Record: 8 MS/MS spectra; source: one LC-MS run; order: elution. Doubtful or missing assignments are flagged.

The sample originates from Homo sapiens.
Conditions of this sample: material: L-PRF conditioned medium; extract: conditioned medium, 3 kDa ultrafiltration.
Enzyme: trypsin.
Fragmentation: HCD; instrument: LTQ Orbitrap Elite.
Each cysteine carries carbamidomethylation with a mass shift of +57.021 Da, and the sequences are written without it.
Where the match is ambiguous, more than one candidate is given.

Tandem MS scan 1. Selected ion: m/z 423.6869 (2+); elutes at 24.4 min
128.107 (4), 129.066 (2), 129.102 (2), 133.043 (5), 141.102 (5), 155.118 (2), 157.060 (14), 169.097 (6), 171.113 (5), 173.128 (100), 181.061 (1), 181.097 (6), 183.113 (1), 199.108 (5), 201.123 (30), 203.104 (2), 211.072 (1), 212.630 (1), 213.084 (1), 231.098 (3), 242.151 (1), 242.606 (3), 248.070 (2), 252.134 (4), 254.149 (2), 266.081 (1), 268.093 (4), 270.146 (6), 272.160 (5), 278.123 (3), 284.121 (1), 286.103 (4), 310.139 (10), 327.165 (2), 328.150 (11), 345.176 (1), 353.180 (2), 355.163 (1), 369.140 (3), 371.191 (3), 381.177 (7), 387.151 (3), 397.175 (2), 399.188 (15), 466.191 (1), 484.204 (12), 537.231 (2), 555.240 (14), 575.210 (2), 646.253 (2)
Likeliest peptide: none found

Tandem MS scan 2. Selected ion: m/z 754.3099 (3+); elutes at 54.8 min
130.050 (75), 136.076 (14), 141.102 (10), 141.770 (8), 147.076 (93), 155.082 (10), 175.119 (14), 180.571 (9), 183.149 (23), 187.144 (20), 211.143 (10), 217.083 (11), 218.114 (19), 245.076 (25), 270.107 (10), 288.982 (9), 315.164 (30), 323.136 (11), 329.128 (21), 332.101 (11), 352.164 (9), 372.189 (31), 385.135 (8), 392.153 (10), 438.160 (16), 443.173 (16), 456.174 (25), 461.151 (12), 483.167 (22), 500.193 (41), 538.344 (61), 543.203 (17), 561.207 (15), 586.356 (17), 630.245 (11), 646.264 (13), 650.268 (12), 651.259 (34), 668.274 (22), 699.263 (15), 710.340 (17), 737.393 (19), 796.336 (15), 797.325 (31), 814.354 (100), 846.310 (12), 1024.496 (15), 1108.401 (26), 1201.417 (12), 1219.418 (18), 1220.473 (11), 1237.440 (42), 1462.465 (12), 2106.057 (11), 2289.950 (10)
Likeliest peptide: EGSEASSSEEDEPLPACNGPAQ
Certainty: highly likely
Modifications: only the fixed ones
Monoisotopic mass: 2259.9074 Da
Share of listed intensity explained: 64%
Bond coverage: 9 of 21
Order not fixed by the main ion series: E1-S6, S7-D11, P13-L14, P15-A16, C17-N18
Marked peaks: y1-NH3 (130.050) | y1 (147.076) | internal GP (155.082) | internal PL-CO (183.149) | internal PL (211.143) | internal SE (217.083) | y2 (218.114) | internal ED (245.076) | y3 (315.164) | internal PAC (329.128) | internal CNG (332.101) | y4 (372.189) | b4-H2O (385.135) | internal PACN (443.173) | b5-H2O (456.174) | internal SEED (461.151) | internal PACNG (500.193) | b6-H2O (543.203) | b6 (561.207) | b7-H2O (630.245) | y6 (646.264) | y8-NH3 (797.325) | y8 (814.354) | b9-H2O (846.310) | y10 (1024.496) | b11 (1108.401) | b12-H2O (1219.418) | b12 (1237.440)

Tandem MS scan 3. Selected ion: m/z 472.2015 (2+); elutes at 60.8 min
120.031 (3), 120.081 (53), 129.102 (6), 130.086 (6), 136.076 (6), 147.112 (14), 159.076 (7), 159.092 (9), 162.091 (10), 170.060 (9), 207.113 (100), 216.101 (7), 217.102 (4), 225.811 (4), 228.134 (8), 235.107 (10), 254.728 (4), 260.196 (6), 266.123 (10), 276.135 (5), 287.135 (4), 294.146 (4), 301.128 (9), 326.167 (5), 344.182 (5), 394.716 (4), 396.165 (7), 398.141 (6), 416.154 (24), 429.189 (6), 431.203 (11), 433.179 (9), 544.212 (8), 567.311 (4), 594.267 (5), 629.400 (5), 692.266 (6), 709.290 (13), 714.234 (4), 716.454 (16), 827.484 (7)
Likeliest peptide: SFDYHQF
Certainty: more likely than not
Marked peaks: imm. F (120.081) | imm. Y (136.076) | a2 (207.113) | b2 (235.107) | internal HQ (266.123) | y2-H2O (276.135) | y2 (294.146) | internal YH (301.128) | internal DYH (416.154) | internal YHQ (429.189) | y3 (431.203) | internal DYHQ (544.212) | y4 (594.267) | y5-NH3 (692.266) | y5 (709.290)

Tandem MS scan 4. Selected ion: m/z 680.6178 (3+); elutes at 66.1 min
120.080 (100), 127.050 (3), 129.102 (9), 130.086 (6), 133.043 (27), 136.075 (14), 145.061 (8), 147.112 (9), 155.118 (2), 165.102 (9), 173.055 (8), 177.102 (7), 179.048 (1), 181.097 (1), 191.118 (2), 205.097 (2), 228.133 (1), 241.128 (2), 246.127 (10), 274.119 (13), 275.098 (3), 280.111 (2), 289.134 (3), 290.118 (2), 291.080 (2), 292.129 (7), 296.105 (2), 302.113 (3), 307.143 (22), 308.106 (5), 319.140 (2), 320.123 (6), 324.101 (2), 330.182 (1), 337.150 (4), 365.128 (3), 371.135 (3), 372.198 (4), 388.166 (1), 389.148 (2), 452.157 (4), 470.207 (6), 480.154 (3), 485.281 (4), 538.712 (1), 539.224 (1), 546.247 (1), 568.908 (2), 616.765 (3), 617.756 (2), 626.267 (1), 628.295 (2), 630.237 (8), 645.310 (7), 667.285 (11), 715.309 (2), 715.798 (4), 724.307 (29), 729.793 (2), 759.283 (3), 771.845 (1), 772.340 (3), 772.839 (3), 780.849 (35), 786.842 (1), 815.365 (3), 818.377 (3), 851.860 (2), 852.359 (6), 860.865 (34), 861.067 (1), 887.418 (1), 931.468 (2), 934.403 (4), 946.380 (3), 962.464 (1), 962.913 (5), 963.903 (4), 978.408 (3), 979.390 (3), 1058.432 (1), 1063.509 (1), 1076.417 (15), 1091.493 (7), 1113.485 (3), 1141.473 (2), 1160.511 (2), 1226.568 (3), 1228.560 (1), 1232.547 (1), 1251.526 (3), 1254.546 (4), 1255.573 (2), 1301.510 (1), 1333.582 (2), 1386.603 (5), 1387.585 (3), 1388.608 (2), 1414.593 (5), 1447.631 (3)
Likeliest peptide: N(deam)GFCLNTRPGYECYCK
Certainty: almost certain
Modifications: deamidation on N1
Monoisotopic mass: 2038.8336 Da
Share of listed intensity explained: 78%
Bond coverage: 13 of 15
Order not fixed by the main ion series: P9-Y11
Marked peaks: imm. F (120.080) | y1-H2O (129.102) | y1-NH3 (130.086) | imm. C(cam) (133.043) | imm. Y (136.075) | a2 (145.061) | y1 (147.112) | b2 (173.055) | internal GF-CO (177.102) | internal GF (205.097) | internal LN (228.133) | internal CL-CO (246.127) | internal CL (274.119) | internal FC-CO (280.111) | y2-H2O (289.134) | y2-NH3 (290.118) | a3 (292.129) | internal CY-CO (296.105) | b3-H2O (302.113) | y2 (307.143) | internal FC (308.106) | b3 (320.123) | internal CY (324.101) | internal GFC (365.128) | y5-H2O 2+ (371.135) | internal NTR (372.198) | internal CLN (388.166) | a4 (452.157) | y3 (470.207) | b4 (480.154) | internal LNTR (485.281) | y8 2+ (538.712) | y9 2+ (616.765) | y4 (630.237) | y10 2+ (667.285) | y11-H2O 2+ (715.309) | y11-NH3 2+ (715.798) | y11 2+ (724.307) | y5 (759.283) | y12-H2O 2+ (771.845) | y12-NH3 2+ (772.340) | y12-NH3 2+ isotope (772.839) | y12 2+ (780.849) | y13-H2O 2+ (851.860) | y13-NH3 2+ (852.359) | y13 2+ (860.865) | y14 2+ (934.403) | y15 2+ (962.913) | y8 (1076.417)

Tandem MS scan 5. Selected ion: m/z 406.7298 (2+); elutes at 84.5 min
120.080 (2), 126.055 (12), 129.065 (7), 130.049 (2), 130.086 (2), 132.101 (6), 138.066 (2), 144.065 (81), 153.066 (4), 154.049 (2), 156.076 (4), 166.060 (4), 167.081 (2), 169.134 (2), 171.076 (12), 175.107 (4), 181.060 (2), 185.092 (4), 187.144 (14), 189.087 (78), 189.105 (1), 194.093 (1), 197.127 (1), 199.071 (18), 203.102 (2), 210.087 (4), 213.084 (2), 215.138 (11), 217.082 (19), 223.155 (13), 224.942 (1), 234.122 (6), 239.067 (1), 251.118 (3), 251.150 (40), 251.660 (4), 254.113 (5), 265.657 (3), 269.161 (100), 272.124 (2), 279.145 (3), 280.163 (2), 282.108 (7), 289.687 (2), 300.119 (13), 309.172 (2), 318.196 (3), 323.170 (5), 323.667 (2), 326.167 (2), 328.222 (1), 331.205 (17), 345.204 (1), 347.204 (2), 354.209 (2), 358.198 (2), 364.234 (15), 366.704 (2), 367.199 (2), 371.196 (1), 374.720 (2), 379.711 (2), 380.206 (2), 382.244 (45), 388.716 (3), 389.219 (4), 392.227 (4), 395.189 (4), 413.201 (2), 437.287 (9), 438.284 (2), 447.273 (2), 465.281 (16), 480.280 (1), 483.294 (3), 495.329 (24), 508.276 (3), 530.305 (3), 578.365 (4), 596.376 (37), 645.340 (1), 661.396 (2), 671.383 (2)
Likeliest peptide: DTTILHL
Certainty: almost certain
Modifications: none
Monoisotopic mass: 811.4440 Da
Share of listed intensity explained: 61%
Bond coverage: 5 of 6
Order not fixed by the main ion series: D1-T2
Marked peaks: y1 (132.101) | internal TT-CO (175.107) | internal TT-H2O (185.092) | internal TI-CO (187.144) | a2 (189.087) | internal TI-H2O (197.127) | b2-H2O (199.071) | internal TT (203.102) | internal TI (215.138) | b2 (217.082) | y2-H2O (251.150) | y2 (269.161) | y5-H2O 2+ (289.687) | b3-H2O (300.119) | internal TIL (328.222) | y3-H2O (364.234) | y3 (382.244) | b4-H2O (413.201) | internal TILH (465.281) | y4 (495.329) | y5-H2O (578.365) | y5 (596.376)

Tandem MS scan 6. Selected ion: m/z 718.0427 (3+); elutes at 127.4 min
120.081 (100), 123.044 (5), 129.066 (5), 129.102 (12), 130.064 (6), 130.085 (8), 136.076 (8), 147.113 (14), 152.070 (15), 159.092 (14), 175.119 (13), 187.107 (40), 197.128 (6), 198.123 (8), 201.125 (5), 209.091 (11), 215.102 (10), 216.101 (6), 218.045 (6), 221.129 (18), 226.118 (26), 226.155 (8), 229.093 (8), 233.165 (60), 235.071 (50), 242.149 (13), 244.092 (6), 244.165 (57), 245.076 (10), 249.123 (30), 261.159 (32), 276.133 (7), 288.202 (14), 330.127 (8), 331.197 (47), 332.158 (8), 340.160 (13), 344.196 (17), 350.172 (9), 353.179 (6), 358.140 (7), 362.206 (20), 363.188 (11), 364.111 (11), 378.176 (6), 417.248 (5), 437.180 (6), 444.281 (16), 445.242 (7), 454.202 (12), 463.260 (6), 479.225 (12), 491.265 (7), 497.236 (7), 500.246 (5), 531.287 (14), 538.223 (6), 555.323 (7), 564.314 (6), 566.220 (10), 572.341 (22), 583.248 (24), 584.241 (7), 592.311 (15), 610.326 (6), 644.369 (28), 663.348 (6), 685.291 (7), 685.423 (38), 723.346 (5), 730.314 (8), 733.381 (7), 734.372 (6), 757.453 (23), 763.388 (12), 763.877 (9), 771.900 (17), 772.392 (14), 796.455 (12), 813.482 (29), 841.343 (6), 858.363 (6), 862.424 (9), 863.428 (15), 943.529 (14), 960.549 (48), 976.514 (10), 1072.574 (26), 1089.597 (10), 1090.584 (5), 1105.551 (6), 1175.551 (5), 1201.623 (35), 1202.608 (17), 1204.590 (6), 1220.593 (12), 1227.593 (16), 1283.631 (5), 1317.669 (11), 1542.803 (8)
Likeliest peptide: IFTFTPQNNEFQLQLSPK
Certainty: almost certain
Modifications: none
Monoisotopic mass: 2151.1001 Da
Share of listed intensity explained: 59%
Bond coverage: 13 of 17
Order not fixed by the main ion series: I1-F2, F4-T5, P6-Q7
Marked peaks: imm. F (120.081) | y1-H2O (129.102) | y1-NH3 (130.085) | y1 (147.113) | internal PQ-CO (198.123) | internal LS (201.125) | internal FT-CO (221.129) | internal PQ (226.118) | y2-H2O (226.155) | internal NN (229.093) | a2 (233.165) | internal QL (242.149) | internal NE (244.092) | y2 (244.165) | internal FT (249.123) | b2 (261.159) | internal FQ (276.133) | y3 (331.197) | internal TFT-H2O (332.158) | internal PQN (340.160) | b3-H2O (344.196) | internal TFT (350.172) | b3 (362.206) | y4 (444.281) | internal PQNN (454.202) | b4-H2O (491.265) | internal FTFT (497.236) | y5 (572.341) | internal PQNNE (583.248) | b5-H2O (592.311) | b5 (610.326) | y6 (685.423) | internal PQNNEF (730.314) | y13-NH3 2+ (763.388) | y13 2+ (771.900) | y7-NH3 (796.455) | y7 (813.482) | y8-NH3 (943.529) | y8 (960.549) | y9-NH3 (1072.574) | y9 (1089.597) | y11 (1317.669) | y13 (1542.803)

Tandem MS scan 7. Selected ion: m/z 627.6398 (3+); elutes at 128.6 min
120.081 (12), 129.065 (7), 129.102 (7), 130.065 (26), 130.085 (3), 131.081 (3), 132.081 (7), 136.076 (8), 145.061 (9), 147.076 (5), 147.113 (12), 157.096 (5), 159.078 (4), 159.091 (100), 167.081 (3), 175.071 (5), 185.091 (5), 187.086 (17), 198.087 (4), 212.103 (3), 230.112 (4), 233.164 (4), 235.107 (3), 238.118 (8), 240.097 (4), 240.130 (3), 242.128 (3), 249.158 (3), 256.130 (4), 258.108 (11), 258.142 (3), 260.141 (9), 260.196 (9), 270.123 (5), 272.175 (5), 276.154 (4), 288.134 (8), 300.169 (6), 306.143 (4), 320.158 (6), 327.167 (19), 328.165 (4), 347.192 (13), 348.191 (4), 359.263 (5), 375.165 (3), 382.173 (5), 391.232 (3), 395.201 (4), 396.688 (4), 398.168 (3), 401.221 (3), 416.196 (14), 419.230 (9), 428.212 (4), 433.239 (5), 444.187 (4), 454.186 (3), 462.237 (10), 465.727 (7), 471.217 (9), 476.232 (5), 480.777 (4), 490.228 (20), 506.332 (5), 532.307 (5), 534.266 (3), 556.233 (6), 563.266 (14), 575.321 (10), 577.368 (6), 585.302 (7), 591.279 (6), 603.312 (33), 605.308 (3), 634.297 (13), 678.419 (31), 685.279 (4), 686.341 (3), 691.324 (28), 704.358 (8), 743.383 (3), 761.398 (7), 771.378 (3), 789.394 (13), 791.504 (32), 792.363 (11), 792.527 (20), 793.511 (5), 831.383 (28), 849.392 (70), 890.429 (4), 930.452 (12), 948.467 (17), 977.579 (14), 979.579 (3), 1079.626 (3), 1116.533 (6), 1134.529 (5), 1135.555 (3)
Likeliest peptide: (carb)-TPSAAYLWVGTGASEAEK
Certainty: more likely than not
Marked peaks: internal GA (129.065) | y1-H2O (129.102) | y1-NH3 (130.085) | imm. Y (136.076) | b1 (145.061) | y1 (147.113) | internal VG (157.096) | imm. W (159.091) | internal PS-H2O (167.081) | internal PS (185.091) | y4-NH3 2+ (230.112) | internal AY (235.107) | internal PSA-H2O (238.118) | internal PSA (256.130) | y2-H2O (258.142) | internal LW-CO (272.175) | y2 (276.154) | internal LW (300.169) | internal AAY (306.143) | internal PSAA (327.167) | y3 (347.192) | internal AYL (348.191) | b4-H2O (382.173) | y8 2+ (396.688) | y9-H2O 2+ (416.196) | internal AAYL (419.230) | y10-H2O 2+ (465.727) | b5 (471.217) | y4 (476.232) | internal PSAAY (490.228) | internal AYLW (534.266) | y5 (563.266) | internal PSAAYL (603.312) | y6 (634.297) | y7 (691.324) | y8 (792.363) | y9-H2O (831.383) | y9 (849.392) | y10-H2O (930.452) | y10 (948.467) | y11-H2O (1116.533) | y11 (1134.529)

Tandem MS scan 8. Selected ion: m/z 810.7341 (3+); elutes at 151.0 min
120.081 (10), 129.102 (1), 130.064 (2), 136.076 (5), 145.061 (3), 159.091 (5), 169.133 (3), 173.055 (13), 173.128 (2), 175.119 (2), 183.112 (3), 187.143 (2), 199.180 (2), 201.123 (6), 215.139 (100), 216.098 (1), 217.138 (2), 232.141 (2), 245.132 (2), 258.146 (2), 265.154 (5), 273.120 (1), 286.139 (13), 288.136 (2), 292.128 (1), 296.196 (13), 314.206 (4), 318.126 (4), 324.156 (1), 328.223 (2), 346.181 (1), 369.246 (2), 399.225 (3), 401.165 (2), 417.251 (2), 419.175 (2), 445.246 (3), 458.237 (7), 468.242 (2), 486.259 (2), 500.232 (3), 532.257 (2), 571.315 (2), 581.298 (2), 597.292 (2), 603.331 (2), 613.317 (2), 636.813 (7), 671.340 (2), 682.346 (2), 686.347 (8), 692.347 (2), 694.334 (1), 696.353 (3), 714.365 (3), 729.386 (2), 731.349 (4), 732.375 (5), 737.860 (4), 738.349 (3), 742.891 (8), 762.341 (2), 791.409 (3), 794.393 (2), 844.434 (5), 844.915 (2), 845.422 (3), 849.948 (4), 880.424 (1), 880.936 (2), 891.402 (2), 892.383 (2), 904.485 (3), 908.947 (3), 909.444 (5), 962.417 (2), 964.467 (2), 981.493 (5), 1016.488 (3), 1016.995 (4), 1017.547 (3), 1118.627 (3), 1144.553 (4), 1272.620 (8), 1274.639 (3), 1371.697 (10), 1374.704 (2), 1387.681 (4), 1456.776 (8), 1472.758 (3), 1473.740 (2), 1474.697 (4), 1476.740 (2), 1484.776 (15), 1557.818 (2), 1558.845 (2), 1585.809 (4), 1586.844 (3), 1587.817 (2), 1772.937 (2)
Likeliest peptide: (carb)-ELLSQGATLSGWYHLCLPEGR
Certainty: highly likely
Modifications: carbamylation on the N-terminus
Monoisotopic mass: 2429.1798 Da
Share of listed intensity explained: 32%
Bond coverage: 18 of 20
Order not fixed by the main ion series: G11-W12, P18-E19
Marked peaks: imm. Y (136.076) | a1 (145.061) | imm. W (159.091) | b1 (173.055) | y1 (175.119) | y2 (232.141) | a2 (258.146) | internal SQG (273.120) | b2 (286.139) | internal LLS-H2O (296.196) | internal LLS (314.206) | b3 (399.225) | y4 (458.237) | b4-H2O (468.242) | b4 (486.259) | y5 (571.315) | b5-NH3 (597.292) | b6 (671.340) | y11 2+ (694.334) | y6 (731.349) | y12 2+ (737.860) | y13 2+ (794.393) | y7 (844.434) | y14 2+ (844.915) | y14 2+ isotope (845.422) | y15 2+ (880.424) | y16 2+ (908.947) | y16 2+ isotope (909.444) | y8-NH3 (964.467) | y8 (981.493) | y18 2+ (1016.488) | y18 2+ isotope (1016.995) | y9 (1144.553) | y11 (1387.681) | y12 (1474.697)